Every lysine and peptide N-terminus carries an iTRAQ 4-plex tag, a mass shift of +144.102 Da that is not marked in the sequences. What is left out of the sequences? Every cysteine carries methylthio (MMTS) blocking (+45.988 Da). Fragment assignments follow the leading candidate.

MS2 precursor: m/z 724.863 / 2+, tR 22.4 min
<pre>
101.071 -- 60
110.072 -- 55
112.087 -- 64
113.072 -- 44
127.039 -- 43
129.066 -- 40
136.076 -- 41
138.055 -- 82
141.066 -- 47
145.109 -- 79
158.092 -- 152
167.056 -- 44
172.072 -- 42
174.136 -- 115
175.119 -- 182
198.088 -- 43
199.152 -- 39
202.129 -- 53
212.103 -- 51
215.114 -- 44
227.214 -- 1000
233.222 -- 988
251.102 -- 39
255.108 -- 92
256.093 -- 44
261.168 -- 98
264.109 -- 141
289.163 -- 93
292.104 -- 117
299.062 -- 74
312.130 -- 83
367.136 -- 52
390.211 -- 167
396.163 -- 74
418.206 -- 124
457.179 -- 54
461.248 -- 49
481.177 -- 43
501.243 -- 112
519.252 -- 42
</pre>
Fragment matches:
ion	m/z
y1	175.119
b1	202.129
b2	289.163
b3	418.206
b4	519.252
y1-17	158.092
b4-18	501.243
a1	174.136
a2	261.168
a3	390.211
internal GGG	172.072
imm. R-17	112.087
whole tag	145.109
ID: GSETLGGGGGGAAGTR
Chance of being right: 90%
Modified residues: only the fixed ones; Formula: C54[13C]3H97N20[15N]O23; Calculated mass: 1447.7137 Da; Intensity explained: 28%; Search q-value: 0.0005; Taxon: Mus musculus; Stretches of unproven order: L5-T15

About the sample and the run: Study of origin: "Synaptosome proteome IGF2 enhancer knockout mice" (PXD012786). Biological source: Mus musculus. Recorded for this sample: strain: 129S1 background; material: striatal synaptosomes; itraq channels: wild type and Igf2 enhancer knockout striatum pools. Digestion protease: trypsin. Mass spectrometer used: Q Exactive.